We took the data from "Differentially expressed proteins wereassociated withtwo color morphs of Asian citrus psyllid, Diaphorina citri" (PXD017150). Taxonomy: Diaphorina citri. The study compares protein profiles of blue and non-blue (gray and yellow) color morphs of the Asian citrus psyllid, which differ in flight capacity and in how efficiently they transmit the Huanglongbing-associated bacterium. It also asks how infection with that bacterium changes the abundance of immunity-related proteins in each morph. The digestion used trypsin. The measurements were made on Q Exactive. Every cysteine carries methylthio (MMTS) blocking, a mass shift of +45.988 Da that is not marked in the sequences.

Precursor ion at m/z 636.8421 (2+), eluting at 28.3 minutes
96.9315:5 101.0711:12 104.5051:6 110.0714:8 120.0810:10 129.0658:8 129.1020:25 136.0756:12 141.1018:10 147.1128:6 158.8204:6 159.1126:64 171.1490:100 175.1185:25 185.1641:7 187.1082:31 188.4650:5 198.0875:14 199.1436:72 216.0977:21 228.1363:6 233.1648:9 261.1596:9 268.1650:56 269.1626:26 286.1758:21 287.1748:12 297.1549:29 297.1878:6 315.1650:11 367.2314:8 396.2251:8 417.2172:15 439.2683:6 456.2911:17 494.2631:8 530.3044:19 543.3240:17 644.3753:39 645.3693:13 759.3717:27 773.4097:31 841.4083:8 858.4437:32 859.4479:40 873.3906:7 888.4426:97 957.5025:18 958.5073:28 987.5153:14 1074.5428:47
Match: no peptide assigned
Measured neutral mass: 1271.670 Da